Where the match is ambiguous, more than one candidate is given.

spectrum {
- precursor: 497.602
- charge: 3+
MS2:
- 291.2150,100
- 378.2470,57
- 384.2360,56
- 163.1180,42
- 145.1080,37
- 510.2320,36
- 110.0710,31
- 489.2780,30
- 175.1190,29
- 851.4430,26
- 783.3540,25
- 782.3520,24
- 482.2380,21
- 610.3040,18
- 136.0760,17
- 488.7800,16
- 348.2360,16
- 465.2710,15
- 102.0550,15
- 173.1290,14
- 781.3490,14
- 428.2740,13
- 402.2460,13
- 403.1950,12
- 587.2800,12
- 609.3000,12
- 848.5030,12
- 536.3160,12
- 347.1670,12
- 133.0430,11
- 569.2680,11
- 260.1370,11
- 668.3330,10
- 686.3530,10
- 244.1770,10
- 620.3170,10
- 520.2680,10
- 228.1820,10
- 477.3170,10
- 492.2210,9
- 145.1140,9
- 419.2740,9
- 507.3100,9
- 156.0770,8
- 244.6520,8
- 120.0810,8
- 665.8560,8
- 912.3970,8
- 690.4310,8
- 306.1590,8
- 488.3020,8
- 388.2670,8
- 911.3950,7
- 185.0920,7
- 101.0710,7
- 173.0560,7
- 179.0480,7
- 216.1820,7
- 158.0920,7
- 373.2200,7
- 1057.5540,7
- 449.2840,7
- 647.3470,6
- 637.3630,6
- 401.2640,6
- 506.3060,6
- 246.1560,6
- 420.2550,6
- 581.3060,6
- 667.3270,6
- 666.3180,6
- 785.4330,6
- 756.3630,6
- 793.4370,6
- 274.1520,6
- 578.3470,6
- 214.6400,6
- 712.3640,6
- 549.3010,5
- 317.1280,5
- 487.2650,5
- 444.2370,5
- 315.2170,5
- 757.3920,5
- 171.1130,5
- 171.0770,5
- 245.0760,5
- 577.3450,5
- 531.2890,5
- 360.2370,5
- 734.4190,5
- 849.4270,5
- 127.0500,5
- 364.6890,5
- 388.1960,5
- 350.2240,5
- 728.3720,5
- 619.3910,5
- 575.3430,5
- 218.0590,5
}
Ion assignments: 102.0550 (imm. E), 145.1080 (cleaved tag), 246.1560 (a1), 274.1520 (b1), 291.2150 (y1), 348.2360 (y2), 403.1950 (b2), 449.2840 (y3), 482.2380 (b3-H2O), 536.3160 (y4), 569.2680 (b4-H2O), 587.2800 (b4), 637.3630 (y5), 668.3330 (b5-H2O), 686.3530 (b5), 734.4190 (y6), 757.3920 (b6)
Rank 1: [iTRAQ4plex]-EEPSVAPTSTGK[iTRAQ4plex] [secure, 99%]
Modifications: an iTRAQ 4-plex tag on the N-terminus and an iTRAQ 4-plex tag on K12; Chemical formula: C58[13C]6H107N15[15N]2O23; Intensity explained: 24%; Source protein: NADH dehydrogenase [ubiquinone] 1 alpha subcomplex assembly factor 2 (Ndufaf2, Q59J78); Position in protein: 140-151; Taxon: Mus musculus; Precursor neutral mass: 1489.784 Da

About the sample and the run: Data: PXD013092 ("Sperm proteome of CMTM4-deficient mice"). The sample under study is from Mus musculus. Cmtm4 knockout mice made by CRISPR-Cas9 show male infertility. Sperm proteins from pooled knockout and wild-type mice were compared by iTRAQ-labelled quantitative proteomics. Conditions of this sample: material: sperm; itraq mix: Cmtm4 knockout and wild type. The protease used was trypsin. Data acquired on Q Exactive.